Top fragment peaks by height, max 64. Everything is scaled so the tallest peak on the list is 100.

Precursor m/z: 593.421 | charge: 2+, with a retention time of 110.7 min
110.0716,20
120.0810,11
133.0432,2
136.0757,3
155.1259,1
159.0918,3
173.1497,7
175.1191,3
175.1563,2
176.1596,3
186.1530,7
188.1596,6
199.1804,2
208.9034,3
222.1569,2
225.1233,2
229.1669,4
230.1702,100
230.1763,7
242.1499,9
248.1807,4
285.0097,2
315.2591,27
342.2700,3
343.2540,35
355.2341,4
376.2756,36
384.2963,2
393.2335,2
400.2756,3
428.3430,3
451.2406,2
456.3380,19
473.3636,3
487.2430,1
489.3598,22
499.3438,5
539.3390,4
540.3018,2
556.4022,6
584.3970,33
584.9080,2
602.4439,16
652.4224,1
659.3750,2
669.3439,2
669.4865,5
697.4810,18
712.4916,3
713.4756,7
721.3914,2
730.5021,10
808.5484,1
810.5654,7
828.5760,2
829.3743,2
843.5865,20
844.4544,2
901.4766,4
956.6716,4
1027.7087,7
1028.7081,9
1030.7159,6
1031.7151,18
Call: (+229.16)-VALALLK(+229.16) [fair]; else (+229.16)-VALAILK(+229.16) [speculative]
Precursor neutral mass: 1184.827 Da
What each peak is, taking the likeliest candidate:
* 230.1702 = whole tag
* 376.2756 = y1
* 584.3970 = b4
* 489.3598 = y2
* 697.4810 = b5
* 602.4439 = y3
* 810.5654 = b6
* 556.4022 = a4
* 669.4865 = a5
* 400.2756 = b2
* 584.9080 = precursor-NH3 2+

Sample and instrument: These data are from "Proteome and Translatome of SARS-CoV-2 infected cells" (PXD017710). Sample origin: Homo sapiens. Recorded for this sample: run type: fraction series; material: cells; fraction: 8. Proteins were cut into peptides with trypsin. The instrument in this experiment was Q Exactive HF; ions were fragmented by HCD.